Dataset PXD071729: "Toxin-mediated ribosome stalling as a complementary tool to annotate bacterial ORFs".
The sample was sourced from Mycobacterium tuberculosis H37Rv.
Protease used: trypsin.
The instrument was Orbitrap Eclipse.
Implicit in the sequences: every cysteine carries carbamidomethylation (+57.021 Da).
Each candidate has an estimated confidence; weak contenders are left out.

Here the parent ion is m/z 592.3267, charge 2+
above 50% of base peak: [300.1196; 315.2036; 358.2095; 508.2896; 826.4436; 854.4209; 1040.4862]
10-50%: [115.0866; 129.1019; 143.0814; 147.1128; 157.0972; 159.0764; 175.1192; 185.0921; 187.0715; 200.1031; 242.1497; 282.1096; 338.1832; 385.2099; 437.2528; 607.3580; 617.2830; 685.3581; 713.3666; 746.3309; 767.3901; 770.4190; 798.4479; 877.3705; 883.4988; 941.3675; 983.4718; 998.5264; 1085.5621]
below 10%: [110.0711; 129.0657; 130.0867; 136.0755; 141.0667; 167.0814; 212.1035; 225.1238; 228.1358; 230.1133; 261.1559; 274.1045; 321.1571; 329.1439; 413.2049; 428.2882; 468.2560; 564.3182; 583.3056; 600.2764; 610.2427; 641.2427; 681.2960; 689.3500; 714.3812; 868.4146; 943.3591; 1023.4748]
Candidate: EREANLIPGGK, firm, 98%
PTMs: none
Elemental formula: C50H86N16O17
Monoisotopic mass: 1182.6357 Da
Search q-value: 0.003
Protein: Uncharacterized protein (Rv0123, O07173)
Organism: Mycobacterium tuberculosis
Neutral mass: 1182.639 Da
Peak labels: 358.2095 [y4]; 826.4436 [b7]; 798.4479 [a7]; 713.3666 [b6]; 129.1019 [y1-H2O]; 147.1128 [y1]; 130.0867 [y1-NH3]; 261.1559 [y3]; 600.2764 [b5]
Probable second peptide in the scan: AAGESCVAVYR (2+, m/z 591.78): 143.0814 [b2]; 175.1192 [y1]; 200.1031 [b3]; 329.1439 [b4]; 338.1832 [y2]; 437.2528 [y3]; 508.2896 [y4]; 607.3580 [y5]; 767.3901 [y6]; 854.4209 [y7]; 1040.4862 [y9]